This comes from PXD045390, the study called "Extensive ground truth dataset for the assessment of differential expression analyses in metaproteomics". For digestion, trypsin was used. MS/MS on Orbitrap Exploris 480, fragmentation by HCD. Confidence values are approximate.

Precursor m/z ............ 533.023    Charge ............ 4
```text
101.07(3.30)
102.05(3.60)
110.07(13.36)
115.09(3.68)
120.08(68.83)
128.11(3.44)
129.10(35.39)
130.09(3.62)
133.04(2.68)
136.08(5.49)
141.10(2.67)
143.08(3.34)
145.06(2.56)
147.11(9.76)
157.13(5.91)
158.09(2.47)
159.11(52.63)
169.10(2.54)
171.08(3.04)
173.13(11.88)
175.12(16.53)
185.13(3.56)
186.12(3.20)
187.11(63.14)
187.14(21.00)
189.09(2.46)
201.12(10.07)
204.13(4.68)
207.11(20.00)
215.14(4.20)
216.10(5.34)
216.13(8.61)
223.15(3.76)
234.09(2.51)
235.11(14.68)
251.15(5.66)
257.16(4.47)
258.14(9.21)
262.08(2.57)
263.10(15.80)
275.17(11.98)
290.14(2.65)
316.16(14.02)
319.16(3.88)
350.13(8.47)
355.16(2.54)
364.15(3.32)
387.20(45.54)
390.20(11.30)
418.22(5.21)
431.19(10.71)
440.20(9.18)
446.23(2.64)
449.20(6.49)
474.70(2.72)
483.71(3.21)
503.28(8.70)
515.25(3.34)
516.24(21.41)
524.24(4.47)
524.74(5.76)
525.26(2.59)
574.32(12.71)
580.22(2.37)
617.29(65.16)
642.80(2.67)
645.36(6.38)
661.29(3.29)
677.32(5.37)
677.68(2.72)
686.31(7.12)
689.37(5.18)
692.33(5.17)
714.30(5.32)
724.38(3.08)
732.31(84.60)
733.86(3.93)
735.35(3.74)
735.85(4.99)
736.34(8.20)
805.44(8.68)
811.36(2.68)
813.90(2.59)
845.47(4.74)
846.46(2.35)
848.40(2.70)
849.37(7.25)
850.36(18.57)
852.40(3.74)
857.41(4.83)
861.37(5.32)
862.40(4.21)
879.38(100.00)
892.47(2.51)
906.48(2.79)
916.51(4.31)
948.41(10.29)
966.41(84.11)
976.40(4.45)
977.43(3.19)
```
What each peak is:
y1	147.11
y2	275.17
y3	390.20
y5	574.32
y6	645.36
y8	845.47
y9	916.51
y16++	857.41
b2	201.12
b5	503.28
b8	848.40
b9	977.43
b12++	642.80
b13++	686.31
b16++	813.90
y1-H2O	129.10
y1-NH3	130.09
y2-H2O	257.16
y2-NH3	258.14
b13-H2O++	677.32
b14-H2O++	733.86
a2	173.13
imm Q	101.07
imm E	102.05
imm H	110.07
Hits:
  VTSKSDTEEVHASIAAIDQK (90%)
Mods: none
Formula: C89H149N25O35
Theoretical neutral mass: 2128.0648 Da
Explained intensity: 17%
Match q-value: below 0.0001
Measured neutral mass: 2128.063 Da
Residues whose order the peaks leave open: V1-T2, S3-K4, D6-E8, V10-H11
Looks chimeric with: VSFDTEPDR (2+, m/z 533.25): y1 175.12, b2 187.11, y2 290.14, y3 387.20, b4 449.20, y4 516.24, y5 617.29, y6 732.31, y7 879.38, y8 966.41